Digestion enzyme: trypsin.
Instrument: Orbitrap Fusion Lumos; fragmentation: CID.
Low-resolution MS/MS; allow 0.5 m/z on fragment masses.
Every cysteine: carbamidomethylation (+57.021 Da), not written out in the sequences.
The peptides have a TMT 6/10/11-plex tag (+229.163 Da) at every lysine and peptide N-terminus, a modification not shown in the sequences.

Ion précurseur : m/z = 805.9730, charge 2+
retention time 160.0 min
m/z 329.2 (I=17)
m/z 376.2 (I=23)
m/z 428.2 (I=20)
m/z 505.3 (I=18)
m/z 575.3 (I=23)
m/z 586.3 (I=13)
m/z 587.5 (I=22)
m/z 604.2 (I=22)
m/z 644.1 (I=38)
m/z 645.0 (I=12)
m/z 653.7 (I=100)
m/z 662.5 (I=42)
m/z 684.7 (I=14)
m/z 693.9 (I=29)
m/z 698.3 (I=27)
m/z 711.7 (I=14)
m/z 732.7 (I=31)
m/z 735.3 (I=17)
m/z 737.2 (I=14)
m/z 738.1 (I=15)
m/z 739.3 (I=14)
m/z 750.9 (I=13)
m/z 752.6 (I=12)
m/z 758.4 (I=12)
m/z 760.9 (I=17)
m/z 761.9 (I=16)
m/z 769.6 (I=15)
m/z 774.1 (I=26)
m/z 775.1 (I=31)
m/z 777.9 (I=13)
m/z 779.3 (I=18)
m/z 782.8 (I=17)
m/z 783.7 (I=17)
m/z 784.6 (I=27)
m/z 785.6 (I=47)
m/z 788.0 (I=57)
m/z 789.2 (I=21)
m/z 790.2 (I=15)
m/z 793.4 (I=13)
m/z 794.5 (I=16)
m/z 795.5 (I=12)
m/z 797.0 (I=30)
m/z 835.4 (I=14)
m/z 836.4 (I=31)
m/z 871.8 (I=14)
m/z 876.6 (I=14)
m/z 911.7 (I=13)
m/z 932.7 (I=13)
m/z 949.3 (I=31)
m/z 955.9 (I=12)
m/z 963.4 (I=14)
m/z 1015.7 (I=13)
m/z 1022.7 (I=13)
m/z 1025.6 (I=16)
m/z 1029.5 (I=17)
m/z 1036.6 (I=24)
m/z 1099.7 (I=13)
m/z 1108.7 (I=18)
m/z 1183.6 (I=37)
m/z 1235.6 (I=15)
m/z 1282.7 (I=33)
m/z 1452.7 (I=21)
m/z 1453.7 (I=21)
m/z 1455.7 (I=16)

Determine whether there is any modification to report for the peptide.
None.

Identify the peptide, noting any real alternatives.
1) VVFSLTTEEK (0.99)

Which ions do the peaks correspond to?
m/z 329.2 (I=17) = b1
m/z 376.2 (I=23) = y1
m/z 428.2 (I=20) = b2
m/z 505.3 (I=18) = y2
m/z 575.3 (I=23) = b3
m/z 586.3 (I=13) = unassigned
m/z 587.5 (I=22) = unassigned
m/z 604.2 (I=22) = unassigned
m/z 644.1 (I=38) = unassigned
m/z 645.0 (I=12) = unassigned
m/z 653.7 (I=100) = unassigned
m/z 662.5 (I=42) = b4
m/z 684.7 (I=14) = unassigned
m/z 693.9 (I=29) = unassigned
m/z 698.3 (I=27) = unassigned
m/z 711.7 (I=14) = unassigned
m/z 732.7 (I=31) = unassigned
m/z 735.3 (I=17) = y4
m/z 737.2 (I=14) = unassigned
m/z 738.1 (I=15) = unassigned
m/z 739.3 (I=14) = unassigned
m/z 750.9 (I=13) = unassigned
m/z 752.6 (I=12) = unassigned
m/z 758.4 (I=12) = unassigned
m/z 760.9 (I=17) = unassigned
m/z 761.9 (I=16) = unassigned
m/z 769.6 (I=15) = unassigned
m/z 774.1 (I=26) = unassigned
m/z 775.1 (I=31) = unassigned
m/z 777.9 (I=13) = unassigned
m/z 779.3 (I=18) = unassigned
m/z 782.8 (I=17) = unassigned
m/z 783.7 (I=17) = unassigned
m/z 784.6 (I=27) = unassigned
m/z 785.6 (I=47) = unassigned
m/z 788.0 (I=57) = unassigned
m/z 789.2 (I=21) = unassigned
m/z 790.2 (I=15) = unassigned
m/z 793.4 (I=13) = unassigned
m/z 794.5 (I=16) = unassigned
m/z 795.5 (I=12) = unassigned
m/z 797.0 (I=30) = prec-18^2+
m/z 835.4 (I=14) = unassigned
m/z 836.4 (I=31) = y5
m/z 871.8 (I=14) = unassigned
m/z 876.6 (I=14) = b6
m/z 911.7 (I=13) = unassigned
m/z 932.7 (I=13) = unassigned
m/z 949.3 (I=31) = y6
m/z 955.9 (I=12) = unassigned
m/z 963.4 (I=14) = unassigned
m/z 1015.7 (I=13) = unassigned
m/z 1022.7 (I=13) = unassigned
m/z 1025.6 (I=16) = unassigned
m/z 1029.5 (I=17) = unassigned
m/z 1036.6 (I=24) = y7
m/z 1099.7 (I=13) = unassigned
m/z 1108.7 (I=18) = unassigned
m/z 1183.6 (I=37) = y8
m/z 1235.6 (I=15) = b9
m/z 1282.7 (I=33) = y9
m/z 1452.7 (I=21) = unassigned
m/z 1453.7 (I=21) = unassigned
m/z 1455.7 (I=16) = unassigned

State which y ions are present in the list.
y1, y2, y4, y5, y6, y7, y8 and y9.